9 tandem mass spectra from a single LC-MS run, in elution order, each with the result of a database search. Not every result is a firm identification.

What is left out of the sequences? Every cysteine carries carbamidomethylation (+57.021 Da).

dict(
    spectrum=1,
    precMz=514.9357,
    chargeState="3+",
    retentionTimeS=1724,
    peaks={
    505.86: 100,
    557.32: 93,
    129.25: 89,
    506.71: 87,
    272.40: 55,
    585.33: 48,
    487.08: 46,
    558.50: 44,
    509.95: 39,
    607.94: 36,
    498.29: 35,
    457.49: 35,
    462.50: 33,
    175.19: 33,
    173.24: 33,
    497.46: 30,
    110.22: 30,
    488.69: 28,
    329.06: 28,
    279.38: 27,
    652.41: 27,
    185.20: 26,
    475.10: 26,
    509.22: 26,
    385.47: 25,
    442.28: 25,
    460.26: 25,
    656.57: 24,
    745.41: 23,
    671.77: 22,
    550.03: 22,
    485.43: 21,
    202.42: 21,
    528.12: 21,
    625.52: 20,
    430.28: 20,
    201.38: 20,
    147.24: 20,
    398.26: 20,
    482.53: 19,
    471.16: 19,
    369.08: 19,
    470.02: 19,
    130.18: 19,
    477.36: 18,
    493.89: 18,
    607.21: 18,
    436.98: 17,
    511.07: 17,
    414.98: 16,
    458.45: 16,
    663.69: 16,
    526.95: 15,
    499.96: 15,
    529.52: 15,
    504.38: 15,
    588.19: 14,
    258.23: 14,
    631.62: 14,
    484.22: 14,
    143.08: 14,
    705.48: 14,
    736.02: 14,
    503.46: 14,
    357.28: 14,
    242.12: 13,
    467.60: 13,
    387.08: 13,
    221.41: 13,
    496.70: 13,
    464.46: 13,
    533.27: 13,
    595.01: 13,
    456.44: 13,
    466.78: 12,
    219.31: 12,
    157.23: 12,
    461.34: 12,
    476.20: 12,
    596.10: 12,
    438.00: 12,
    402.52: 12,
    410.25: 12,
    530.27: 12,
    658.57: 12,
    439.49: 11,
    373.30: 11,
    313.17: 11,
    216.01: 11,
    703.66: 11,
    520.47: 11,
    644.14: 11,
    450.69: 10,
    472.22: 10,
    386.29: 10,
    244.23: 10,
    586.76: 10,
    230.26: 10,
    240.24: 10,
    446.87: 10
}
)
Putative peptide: SNQN(deam)GKDLKPSTPR (90%)
Mods: deamidation on N4 | Molecular formula: C63H107N21O24 | Theoretical neutral mass: 1541.7798 Da | Cleavages seen: 7 of 13 | Order not shown by the fragments: S1-N4, G5-K6, L8-K9, S11-T12
Peak identities: 175.19 = y1, 272.40 = y2, 373.30 = y3 or b7²⁺, 457.49 = y8²⁺, 460.26 = y4, 493.89 = b9²⁺, 550.03 = y10²⁺, 557.32 = y5, 558.50 = y5 M+1, 745.41 = b7

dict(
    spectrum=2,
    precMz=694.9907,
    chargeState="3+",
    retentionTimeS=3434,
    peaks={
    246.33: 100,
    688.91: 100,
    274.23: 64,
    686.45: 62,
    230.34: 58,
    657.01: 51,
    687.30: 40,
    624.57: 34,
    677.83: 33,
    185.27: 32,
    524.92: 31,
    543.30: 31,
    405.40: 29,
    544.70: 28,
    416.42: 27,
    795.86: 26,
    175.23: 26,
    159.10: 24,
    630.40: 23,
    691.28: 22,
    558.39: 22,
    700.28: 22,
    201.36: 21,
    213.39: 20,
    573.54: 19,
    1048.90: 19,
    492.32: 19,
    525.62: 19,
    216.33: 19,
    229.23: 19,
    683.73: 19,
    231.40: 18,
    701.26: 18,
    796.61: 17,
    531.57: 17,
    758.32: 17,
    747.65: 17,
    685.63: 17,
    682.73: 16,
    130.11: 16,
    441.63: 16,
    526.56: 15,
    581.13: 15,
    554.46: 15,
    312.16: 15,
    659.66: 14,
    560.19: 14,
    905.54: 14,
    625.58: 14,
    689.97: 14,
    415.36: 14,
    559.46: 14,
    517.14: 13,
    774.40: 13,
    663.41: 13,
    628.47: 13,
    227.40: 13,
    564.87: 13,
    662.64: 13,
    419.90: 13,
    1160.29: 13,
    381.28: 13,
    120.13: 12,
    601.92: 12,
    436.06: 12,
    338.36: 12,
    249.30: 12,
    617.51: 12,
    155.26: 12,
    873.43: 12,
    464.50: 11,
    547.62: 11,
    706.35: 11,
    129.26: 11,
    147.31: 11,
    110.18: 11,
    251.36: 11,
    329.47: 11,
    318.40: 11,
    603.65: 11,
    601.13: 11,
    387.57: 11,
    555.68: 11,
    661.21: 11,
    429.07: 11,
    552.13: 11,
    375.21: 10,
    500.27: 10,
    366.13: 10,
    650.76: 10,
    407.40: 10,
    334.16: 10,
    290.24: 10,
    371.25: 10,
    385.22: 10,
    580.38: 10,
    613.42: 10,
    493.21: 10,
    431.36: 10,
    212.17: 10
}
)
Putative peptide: CLMSPENSDPLFHLEHR as its M+1 isotope (98%)
Mods: only the fixed ones | Molecular formula: C89H136N26O28S2 | Theoretical neutral mass: 2080.9459 Da | Cleavages seen: 8 of 16 | Order not shown by the fragments: C1-L2, M3-S4, E6-D9, P10-F12, L14-E15
Peak identities: 110.18 = immonium H, 120.13 = immonium F, 175.23 = y1, 246.33 = a2, 274.23 = b2, 312.16 = y2, 492.32 = b4, 524.92 = y8²⁺, 554.46 = y4, 688.91 = precursor-H2O³⁺, 691.28 = y5, 747.65 = y12²⁺

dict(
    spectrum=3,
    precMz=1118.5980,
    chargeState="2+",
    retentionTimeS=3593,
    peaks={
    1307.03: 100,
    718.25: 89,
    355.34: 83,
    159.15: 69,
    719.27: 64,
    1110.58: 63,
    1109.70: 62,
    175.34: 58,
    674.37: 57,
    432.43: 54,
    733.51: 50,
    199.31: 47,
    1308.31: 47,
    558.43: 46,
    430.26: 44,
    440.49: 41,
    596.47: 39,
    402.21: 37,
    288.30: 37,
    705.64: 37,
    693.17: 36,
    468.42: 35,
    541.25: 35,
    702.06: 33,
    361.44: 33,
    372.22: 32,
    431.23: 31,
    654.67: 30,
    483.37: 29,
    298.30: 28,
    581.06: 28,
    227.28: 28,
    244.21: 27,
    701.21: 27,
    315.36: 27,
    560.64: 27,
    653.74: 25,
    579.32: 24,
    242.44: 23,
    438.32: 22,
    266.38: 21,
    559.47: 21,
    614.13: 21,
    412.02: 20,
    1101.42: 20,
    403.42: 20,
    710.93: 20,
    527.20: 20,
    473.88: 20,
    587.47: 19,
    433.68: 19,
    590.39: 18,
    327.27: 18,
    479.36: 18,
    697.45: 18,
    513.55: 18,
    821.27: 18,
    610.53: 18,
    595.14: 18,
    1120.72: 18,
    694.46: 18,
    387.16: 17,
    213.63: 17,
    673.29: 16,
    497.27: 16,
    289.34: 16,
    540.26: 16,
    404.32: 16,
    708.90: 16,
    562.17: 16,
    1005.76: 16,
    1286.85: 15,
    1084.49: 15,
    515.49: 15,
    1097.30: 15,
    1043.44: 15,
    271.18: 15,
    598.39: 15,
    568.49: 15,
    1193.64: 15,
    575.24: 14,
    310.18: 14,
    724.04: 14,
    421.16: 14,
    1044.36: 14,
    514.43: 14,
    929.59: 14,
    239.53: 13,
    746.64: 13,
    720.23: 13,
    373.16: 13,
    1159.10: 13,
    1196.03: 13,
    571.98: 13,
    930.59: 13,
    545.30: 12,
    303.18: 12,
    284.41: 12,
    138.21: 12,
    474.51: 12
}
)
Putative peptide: LIAGIQHGCQDIGAQSLSVLR (99%)
Mods: only the fixed ones | Molecular formula: C95H162N30O30S | Theoretical neutral mass: 2235.1794 Da | Cleavages seen: 15 of 20 | Order not shown by the fragments: Q10-D11, G13-Q15, S18-V19
Peak identities: 175.34 = y1, 199.31 = a2, 227.28 = b2, 288.30 = y2, 298.30 = b3, 327.27 = a4, 355.34 = b4, 468.42 = b5, 474.51 = y4, 568.49 = a6, 587.47 = y5, 596.47 = b6, 674.37 = y6, 724.04 = y13²⁺, 733.51 = b7, 930.59 = y9, 1005.76 = y19²⁺, 1109.70 = precursor-H2O²⁺, 1193.64 = b11, 1286.85 = y12

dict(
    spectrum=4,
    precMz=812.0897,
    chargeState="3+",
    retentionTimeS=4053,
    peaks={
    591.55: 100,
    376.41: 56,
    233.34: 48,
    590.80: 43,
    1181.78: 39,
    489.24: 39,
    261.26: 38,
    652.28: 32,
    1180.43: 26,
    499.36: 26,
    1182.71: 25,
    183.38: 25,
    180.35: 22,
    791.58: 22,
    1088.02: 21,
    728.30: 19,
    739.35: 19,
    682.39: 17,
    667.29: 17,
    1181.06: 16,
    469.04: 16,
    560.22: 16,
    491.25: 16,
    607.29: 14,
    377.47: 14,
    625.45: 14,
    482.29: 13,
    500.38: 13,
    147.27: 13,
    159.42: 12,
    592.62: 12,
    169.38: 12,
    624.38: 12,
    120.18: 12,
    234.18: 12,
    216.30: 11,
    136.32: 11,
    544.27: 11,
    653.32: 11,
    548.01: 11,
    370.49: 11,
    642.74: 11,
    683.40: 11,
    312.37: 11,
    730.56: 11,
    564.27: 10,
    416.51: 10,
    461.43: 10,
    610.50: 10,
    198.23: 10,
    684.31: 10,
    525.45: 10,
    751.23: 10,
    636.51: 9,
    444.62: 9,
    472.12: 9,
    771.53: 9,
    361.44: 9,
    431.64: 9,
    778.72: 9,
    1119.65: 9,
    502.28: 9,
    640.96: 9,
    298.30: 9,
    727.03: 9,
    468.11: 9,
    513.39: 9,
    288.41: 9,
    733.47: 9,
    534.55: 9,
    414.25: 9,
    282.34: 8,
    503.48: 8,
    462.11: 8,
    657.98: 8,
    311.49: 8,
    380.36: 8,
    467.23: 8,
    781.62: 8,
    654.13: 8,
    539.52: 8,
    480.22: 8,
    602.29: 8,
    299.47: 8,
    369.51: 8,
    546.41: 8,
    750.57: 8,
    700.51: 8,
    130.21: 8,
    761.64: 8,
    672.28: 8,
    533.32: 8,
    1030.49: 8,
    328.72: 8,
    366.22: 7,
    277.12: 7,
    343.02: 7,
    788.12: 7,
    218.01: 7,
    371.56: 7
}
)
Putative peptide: M(ox)LDLYSQISSVPIGYNHPALAK as its M+1 isotope (55%) or M(ox)LDLYSQISSVPIGYN(deam)HPALAK (25%)
The extra dalton could be deamidation or an isotope peak.
Peak identities (top candidate): 130.21 = y1-NH3, 147.27 = y1, 218.01 = y2, 233.34 = a2, 261.26 = b2, 489.24 = b4, 499.36 = y5, 590.80 = y11²⁺, 636.51 = y6, 652.28 = b5, 653.32 = b5 M+1, 733.47 = y7-NH3, 739.35 = b6, 750.57 = y7

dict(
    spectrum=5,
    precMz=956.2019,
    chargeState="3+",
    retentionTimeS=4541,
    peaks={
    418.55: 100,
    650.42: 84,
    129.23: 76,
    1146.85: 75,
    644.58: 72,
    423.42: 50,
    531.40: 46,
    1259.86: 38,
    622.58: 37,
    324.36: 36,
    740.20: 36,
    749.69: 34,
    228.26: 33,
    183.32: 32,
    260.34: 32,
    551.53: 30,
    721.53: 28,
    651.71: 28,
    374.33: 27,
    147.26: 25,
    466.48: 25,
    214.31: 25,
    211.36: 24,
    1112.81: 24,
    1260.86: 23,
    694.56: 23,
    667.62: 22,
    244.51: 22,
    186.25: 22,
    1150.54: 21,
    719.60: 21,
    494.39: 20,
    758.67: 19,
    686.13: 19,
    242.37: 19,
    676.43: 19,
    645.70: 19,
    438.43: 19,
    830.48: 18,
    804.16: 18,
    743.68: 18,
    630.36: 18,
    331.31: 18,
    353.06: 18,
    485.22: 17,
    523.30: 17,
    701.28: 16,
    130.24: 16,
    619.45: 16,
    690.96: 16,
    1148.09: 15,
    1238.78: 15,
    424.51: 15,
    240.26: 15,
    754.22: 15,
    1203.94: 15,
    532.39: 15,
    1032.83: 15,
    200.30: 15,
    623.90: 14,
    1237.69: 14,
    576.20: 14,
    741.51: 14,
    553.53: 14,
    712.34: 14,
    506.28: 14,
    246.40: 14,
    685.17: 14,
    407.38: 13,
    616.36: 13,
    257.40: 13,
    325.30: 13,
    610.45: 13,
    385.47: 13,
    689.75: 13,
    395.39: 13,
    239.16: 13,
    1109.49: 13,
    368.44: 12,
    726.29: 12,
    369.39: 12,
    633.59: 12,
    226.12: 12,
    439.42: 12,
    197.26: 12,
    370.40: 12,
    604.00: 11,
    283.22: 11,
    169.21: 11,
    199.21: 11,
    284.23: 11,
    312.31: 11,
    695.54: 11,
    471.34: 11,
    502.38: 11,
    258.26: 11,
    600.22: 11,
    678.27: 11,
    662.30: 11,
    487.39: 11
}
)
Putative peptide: KVPILVAQEGDSLQQLNDSSVIISALK as its M+1 isotope (80%) or KVPILVAQEGDSLQ(deam)QLNDSSVIISALK (5%)
The extra dalton could be deamidation or an isotope peak.
Peak identities (top candidate): 129.23 = y1-H2O, 147.26 = y1, 200.30 = a2, 228.26 = b2, 260.34 = y2, 331.31 = y3, 418.55 = y4, 438.43 = b4, 531.40 = y5, 532.39 = y5 M+1, 551.53 = b5, 576.20 = b11²⁺, 619.45 = b12²⁺, 622.58 = a6, 633.59 = b6-NH3, 644.58 = y6, 645.70 = y6 M+1, 694.56 = y13²⁺, 721.53 = b7, 740.20 = b14²⁺, 743.68 = y7, 749.69 = y14-H2O²⁺, 758.67 = y14²⁺, 804.16 = b15²⁺, 1032.83 = y10, 1146.85 = y11, 1259.86 = y12, 1260.86 = y12 M+1

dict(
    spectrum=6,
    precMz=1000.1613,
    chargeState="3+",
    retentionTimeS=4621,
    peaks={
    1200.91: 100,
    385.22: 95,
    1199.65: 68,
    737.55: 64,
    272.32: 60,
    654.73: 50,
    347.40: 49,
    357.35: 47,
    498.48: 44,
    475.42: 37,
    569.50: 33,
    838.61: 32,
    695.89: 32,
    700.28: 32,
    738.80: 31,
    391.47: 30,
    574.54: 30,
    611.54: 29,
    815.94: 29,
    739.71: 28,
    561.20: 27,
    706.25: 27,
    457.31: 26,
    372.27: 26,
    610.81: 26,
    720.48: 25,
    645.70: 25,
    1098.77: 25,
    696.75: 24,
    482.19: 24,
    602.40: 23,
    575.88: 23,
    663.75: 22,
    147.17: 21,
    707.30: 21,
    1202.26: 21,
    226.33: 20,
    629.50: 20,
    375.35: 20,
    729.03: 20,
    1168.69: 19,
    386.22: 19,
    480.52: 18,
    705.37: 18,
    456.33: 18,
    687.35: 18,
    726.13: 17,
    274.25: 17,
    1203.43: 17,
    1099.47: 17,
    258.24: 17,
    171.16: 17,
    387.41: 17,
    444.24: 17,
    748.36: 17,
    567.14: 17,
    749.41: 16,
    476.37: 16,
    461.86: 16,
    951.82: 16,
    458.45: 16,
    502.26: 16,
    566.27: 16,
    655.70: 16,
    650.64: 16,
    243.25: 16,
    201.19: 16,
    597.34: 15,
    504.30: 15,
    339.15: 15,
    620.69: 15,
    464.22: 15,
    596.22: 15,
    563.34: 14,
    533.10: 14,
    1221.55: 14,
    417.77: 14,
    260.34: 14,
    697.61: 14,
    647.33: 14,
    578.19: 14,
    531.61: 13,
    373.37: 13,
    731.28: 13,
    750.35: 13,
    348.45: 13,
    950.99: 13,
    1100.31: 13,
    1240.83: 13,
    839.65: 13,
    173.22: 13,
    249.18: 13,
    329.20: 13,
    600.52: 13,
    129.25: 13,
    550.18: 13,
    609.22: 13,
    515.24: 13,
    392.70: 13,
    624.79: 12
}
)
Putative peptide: QELEQHSVDTASTSDAVTFITYVQSLK as its M+1 isotope (35%) or QELEQ(deam)HSVDTASTSDAVTFITYVQSLK (30%) or Q(deam)ELEQHSVDTASTSDAVTFITYVQSLK (25%)
Peak identities (top candidate): 129.25 = y1-H2O, 147.17 = y1, 243.25 = y2-NH3, 258.24 = b2, 260.34 = y2, 347.40 = y3, 475.42 = y4, 574.54 = y5, 720.48 = y6-NH3, 737.55 = y6, 838.61 = y7, 839.65 = y7 M+1, 1098.77 = y9, 1199.65 = y10

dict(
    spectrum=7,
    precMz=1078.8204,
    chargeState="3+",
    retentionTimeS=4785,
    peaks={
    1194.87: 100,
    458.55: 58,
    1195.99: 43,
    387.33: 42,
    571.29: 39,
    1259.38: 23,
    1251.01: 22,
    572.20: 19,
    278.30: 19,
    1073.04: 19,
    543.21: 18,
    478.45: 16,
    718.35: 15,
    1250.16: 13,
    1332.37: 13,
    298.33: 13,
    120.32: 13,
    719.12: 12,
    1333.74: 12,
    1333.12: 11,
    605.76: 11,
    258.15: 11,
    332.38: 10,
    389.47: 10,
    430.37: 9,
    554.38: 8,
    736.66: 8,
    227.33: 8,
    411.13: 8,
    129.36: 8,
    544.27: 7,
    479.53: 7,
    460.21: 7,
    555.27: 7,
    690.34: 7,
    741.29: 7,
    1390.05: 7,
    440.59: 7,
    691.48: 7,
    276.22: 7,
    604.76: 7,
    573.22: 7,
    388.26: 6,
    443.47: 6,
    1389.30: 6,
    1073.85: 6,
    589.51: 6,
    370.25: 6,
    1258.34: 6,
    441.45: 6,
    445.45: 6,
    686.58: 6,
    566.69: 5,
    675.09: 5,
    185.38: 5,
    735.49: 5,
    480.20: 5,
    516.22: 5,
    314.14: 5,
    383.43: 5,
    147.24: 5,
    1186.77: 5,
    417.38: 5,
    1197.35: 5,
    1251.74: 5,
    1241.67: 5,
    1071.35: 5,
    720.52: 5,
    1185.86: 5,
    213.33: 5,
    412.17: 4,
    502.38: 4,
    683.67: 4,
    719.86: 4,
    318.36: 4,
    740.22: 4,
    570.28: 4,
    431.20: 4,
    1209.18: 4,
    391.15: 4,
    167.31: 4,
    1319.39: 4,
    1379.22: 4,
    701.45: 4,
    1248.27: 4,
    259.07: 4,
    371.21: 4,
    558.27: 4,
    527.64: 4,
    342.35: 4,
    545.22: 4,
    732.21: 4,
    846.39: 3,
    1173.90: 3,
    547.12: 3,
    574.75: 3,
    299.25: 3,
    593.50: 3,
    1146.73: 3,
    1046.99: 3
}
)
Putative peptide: unassigned

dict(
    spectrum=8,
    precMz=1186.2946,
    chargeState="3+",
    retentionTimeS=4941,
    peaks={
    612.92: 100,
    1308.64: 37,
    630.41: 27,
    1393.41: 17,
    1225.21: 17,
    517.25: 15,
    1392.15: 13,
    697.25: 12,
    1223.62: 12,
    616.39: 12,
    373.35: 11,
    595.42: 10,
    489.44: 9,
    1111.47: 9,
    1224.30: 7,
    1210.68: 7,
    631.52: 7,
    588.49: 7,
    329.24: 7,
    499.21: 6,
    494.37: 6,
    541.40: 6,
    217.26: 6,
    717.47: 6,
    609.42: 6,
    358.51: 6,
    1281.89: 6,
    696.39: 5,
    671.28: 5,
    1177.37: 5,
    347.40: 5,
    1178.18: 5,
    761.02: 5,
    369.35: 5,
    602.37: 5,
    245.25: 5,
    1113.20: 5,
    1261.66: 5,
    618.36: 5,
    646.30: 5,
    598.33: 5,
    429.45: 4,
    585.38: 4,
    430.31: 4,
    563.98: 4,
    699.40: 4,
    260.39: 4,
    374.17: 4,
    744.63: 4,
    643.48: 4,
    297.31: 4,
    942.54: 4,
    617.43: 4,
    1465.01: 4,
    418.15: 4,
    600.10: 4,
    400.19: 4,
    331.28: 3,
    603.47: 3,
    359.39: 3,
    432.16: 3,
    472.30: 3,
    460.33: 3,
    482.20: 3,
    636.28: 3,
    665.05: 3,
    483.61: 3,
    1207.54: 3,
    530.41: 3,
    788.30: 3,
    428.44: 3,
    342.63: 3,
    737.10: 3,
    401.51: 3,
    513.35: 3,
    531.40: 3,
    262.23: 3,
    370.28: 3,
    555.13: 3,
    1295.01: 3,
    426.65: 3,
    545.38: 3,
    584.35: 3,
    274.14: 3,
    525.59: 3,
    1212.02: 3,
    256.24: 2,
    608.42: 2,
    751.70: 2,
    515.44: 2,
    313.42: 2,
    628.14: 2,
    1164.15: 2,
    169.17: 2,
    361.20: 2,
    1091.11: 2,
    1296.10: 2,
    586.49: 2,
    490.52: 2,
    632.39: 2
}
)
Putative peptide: ASNPFLPSGAPPTGPSVTNPFQPAPPATLTLNQLR as its M+1 isotope (40%) or ASNPFLPSGAPPTGPSVTNPFQ(deam)PAPPATLTLNQLR (5%)
Peak identities (top candidate): 245.25 = a3, 489.44 = a5, 517.25 = b5, 530.41 = y4, 630.41 = b6, 631.52 = b6 M+1, 643.48 = y5, 744.63 = y6, 942.54 = b10, 1210.68 = y23²⁺, 1223.62 = y11

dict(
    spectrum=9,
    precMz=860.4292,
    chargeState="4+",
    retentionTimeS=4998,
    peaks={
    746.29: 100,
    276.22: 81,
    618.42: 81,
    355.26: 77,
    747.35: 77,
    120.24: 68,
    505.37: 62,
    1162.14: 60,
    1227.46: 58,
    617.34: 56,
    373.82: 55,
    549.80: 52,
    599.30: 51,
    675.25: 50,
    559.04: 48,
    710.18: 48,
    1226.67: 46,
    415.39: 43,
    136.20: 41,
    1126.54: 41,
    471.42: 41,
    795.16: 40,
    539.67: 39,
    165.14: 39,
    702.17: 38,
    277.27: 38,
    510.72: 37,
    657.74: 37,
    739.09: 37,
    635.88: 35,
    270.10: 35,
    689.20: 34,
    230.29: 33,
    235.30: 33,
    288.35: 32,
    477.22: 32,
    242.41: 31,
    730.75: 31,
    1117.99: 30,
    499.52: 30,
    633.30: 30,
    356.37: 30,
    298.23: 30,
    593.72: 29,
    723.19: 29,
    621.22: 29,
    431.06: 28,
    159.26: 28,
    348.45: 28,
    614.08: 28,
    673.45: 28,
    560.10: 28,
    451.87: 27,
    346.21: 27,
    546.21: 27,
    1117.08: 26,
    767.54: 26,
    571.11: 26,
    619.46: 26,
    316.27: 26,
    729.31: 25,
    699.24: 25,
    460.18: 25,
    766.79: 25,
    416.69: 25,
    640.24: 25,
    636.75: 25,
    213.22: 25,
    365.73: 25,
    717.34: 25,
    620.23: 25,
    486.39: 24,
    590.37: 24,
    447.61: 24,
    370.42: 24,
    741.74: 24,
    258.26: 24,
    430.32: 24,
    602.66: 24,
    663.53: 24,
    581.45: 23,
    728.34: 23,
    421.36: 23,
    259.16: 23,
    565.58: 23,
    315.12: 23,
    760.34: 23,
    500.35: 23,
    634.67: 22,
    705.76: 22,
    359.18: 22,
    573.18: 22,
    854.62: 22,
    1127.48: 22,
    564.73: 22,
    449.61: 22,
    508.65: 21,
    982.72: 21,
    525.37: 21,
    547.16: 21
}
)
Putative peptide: FQSAAIGALQEASEAYLVGLFEDTN(deam)LCAIHAK (85%)
Mods: deamidation on N25 | Molecular formula: C153H236N38O50S | Theoretical neutral mass: 3437.6813 Da | Cleavages seen: 10 of 31 | Order not shown by the fragments: F1-Q2, S3-A5, L9-Q10, S13-L26, C27-I29, H30-K32
Peak identities: 120.24 = immonium F, 136.20 = immonium Y, 258.26 = b2-H2O, 276.22 = b2, 346.21 = b3-NH3, 355.26 = y3, 505.37 = b5, 618.42 = b6, 619.46 = b6 M+1, 675.25 = b7, 699.24 = y6, 746.29 = b8, 1126.54 = y20²⁺, 1162.14 = y21²⁺, 1226.67 = y22²⁺

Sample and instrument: The sample analysed here came from Mus musculus. Cleavage enzyme: trypsin. Setup: Orbitrap Fusion Lumos, HCD. Fragment m/z values are accurate only to about 0.5.